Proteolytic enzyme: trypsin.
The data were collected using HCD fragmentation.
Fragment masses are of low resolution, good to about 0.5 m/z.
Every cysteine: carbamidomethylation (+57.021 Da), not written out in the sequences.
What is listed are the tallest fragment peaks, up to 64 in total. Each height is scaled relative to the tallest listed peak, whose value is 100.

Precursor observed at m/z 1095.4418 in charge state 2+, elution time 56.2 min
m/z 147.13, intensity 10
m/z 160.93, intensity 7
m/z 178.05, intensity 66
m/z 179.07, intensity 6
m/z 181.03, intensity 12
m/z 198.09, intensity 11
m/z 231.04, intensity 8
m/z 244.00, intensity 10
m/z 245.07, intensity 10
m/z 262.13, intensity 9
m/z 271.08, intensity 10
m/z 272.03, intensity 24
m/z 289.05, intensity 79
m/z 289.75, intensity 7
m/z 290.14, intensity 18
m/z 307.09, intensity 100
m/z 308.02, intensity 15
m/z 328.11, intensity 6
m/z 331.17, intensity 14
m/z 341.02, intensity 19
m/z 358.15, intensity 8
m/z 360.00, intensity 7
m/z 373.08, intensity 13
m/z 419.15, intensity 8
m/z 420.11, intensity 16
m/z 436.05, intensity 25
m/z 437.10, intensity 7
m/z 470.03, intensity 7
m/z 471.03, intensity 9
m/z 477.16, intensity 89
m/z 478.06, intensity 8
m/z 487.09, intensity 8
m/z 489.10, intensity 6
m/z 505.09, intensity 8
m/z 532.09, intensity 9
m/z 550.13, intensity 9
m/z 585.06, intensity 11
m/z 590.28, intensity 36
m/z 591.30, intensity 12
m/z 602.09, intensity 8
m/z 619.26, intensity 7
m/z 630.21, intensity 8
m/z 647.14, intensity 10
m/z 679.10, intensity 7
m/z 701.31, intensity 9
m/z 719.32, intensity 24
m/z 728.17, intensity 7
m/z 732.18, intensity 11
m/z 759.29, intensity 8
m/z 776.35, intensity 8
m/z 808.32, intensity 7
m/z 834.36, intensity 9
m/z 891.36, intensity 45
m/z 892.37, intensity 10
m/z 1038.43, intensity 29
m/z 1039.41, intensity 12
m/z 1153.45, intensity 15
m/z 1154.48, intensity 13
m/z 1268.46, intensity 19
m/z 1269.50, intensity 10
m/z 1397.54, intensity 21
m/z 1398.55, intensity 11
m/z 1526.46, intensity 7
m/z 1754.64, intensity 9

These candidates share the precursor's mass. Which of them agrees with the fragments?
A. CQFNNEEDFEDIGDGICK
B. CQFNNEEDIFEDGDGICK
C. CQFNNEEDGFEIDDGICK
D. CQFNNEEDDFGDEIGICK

D
b and y ions matched in the spectrum: 12 for A, 12 for B, 12 for C and 17 for D.

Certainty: very strong
Ion assignments: y1 at 147.13; y2 at 307.09; y3 at 420.11; y4 at 477.16; y5 at 590.28; y6 at 719.32; y7 at 834.36; y8 at 891.36; y9 at 1038.43; y10 at 1153.45; y11 at 1268.46; y12 at 1397.54; y13 at 1526.46; y15 at 1754.64; b2 at 289.05; b3 at 436.05; b4 at 550.13; y6-H2O at 701.31; b2-H2O at 271.08; b2-NH3 at 272.03; b3-NH3 at 419.15; b4-H2O at 532.09; b5-NH3 at 647.14; b6-NH3 at 776.35; b3 isotope at 437.10; y4 isotope at 478.06; y5 isotope at 591.30; y8 isotope at 892.37; y9 isotope at 1039.41; y10 isotope at 1154.48; y11 isotope at 1269.50; y12 isotope at 1398.55